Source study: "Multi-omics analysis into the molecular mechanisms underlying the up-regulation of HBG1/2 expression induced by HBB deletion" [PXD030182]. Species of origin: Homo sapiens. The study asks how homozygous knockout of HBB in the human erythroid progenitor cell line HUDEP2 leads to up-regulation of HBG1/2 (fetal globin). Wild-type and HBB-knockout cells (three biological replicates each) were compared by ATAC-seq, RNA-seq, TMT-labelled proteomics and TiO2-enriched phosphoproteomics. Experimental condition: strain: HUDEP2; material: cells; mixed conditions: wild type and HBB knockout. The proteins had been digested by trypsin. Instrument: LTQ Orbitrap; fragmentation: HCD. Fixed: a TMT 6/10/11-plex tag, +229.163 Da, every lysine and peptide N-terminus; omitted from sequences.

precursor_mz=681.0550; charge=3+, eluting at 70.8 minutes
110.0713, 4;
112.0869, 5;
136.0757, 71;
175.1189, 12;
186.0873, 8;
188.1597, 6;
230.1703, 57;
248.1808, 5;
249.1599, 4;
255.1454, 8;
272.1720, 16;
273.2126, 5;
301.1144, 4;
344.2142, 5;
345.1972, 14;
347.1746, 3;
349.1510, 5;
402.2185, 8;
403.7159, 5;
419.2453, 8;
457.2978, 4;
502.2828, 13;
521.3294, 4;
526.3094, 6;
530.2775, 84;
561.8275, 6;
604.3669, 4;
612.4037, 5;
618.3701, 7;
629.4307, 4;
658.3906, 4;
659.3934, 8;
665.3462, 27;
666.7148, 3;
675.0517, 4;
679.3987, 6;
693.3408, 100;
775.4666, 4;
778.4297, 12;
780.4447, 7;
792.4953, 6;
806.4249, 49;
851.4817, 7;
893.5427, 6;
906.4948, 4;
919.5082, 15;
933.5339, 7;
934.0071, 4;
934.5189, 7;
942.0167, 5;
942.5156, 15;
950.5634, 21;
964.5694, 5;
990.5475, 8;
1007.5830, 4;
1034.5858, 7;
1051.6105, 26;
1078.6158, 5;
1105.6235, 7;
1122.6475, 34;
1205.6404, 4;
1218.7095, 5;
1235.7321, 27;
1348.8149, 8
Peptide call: DGQYILATGTYKPR
P(correct): 99%
Runners-up: none close
Formula: C87[13C]8H151N21[15N]2O26
Theoretical neutral mass: 2040.1410 Da
Error: +1.1 ppm
Backbone bonds with an ion: 13 of 13
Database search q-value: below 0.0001
Source protein: Nucleolar protein 10 (NOL10, Q9BSC4)
Organism: Homo sapiens
Neutral mass: 2040.143 Da
Peak identities:
immonium R-NH3 112.0869
immonium Y 136.0757
y1 175.1189
int. GQ 186.0873
whole tag 230.1703
y2-NH3 255.1454
y2 272.1720
b1 345.1972
int. GQY 349.1510
b2 402.2185
a3 502.2828
int. YK 521.3294
y7^2+ 526.3094
b3 530.2775
y8^2+ 561.8275
y3-NH3 612.4037
y9^2+ 618.3701
y3 629.4307
a4 665.3462
precursor-H2O^3+ 675.0517
int. GTYK 679.3987
b4 693.3408
y4-NH3 775.4666
a5 778.4297
y4 792.4953
b5 806.4249
y5 893.5427
b6 919.5082
y6-NH3 933.5339
y6 950.5634
b7 990.5475
y7-NH3 1034.5858
y7 1051.6105
y8-NH3 1105.6235
y8 1122.6475
y9-NH3 1218.7095
y9 1235.7321
y10 1348.8149